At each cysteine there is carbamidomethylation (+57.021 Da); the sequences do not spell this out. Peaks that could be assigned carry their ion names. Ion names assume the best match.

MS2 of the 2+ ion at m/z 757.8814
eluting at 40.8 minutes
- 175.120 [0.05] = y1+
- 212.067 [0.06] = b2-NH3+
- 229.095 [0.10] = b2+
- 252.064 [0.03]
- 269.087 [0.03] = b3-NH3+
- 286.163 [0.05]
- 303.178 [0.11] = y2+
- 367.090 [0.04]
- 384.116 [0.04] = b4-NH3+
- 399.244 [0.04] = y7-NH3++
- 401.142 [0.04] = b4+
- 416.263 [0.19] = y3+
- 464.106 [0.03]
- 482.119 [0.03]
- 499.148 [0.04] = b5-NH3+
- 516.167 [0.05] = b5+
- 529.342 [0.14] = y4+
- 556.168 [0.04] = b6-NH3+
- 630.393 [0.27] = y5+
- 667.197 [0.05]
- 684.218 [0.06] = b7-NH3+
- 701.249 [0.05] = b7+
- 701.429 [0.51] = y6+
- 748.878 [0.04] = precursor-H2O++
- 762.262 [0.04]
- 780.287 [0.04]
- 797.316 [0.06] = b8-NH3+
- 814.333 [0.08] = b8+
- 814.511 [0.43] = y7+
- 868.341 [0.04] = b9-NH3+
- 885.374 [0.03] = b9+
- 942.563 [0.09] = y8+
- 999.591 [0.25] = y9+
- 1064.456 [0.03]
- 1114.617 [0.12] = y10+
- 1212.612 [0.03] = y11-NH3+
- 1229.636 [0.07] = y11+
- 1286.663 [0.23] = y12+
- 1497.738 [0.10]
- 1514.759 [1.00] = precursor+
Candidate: NNGDDGQIATLLQR, secure
Monoisotopic mass: 1513.7485 Da; Mass error: -0.2 ppm; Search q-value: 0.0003; Neutral mass: 1513.748 Da; Order taken from the database: none

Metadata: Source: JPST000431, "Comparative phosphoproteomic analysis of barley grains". The digest was prepared with trypsin. Data were collected on TripleTOF 5600.